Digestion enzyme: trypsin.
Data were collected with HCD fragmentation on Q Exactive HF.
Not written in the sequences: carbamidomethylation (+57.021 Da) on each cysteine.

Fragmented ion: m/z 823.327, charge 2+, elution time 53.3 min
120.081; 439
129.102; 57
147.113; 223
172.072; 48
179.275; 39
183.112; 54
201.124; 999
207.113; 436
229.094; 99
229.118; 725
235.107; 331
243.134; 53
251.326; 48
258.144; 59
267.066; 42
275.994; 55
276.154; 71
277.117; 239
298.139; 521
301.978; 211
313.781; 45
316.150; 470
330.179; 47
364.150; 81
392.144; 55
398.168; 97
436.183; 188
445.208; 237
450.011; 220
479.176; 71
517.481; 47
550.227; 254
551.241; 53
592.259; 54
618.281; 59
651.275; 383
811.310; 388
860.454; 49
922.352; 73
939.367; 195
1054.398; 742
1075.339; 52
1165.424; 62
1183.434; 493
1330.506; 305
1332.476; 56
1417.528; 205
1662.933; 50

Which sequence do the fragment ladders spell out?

Precursor record: m/z 823.327 | charge 2+ | neutral mass 1644.639 Da.

The y-ion series, read from the C-terminus, with a start of 19.018 (water plus a proton):
y1 147.113: +128.095 = K
y2 276.154: +129.041 = E
y3 436.183: +160.029 = C(+57.02)
y4 550.227: +114.044 = N
y5 651.275: +101.048 = T
y6 811.310: +160.035 = C(+57.02)
y7 939.367: +128.057 = Q
y8 1054.398: +115.031 = D
y9 1183.434: +129.036 = E
y10 1330.506: +147.072 = F
y11 1417.528: +87.022 = S
Gap from the last y ion to MH+: 228.12 = a gap that may be D + L/I, or E + V (this step gives no order)

b ions: N-terminus first, starting mass one proton (1.007):
b2 229.118: +228.111 = a gap that may be D + L/I, or E + V, or M + P (this step gives no order)
b3 316.150: +87.032 = S
b5 592.259: +276.109 = a gap that may be E + F (this step gives no order)

The steps fix {228.111}SFEDQCTNCEK, where a mass stands for residues that they leave open.

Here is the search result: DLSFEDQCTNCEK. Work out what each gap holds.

DL weighs 228.111, for the gap of 228.111.
Total: 1644.640 Da calculated, 1644.639 Da from the precursor.

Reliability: high, 99%
Identified fragments: imm. F (120.081), y1-18 (129.102), y1 (147.113), a2 (201.124), internal SF-28 (207.113), b2 (229.118), internal SF (235.107), y2-18 (258.144), y2 (276.154), internal FE (277.117), b3-18 (298.139), b3 (316.150), internal SFE (364.150), internal FED (392.144), y3 (436.183), b4-18 (445.208), internal SFED (479.176), y4 (550.227), b5 (592.259), y5 (651.275), y6 (811.310), y7-17 (922.352), y7 (939.367), y8 (1054.398), y9-18 (1165.424), y9 (1183.434), y10 (1330.506), y11 (1417.528)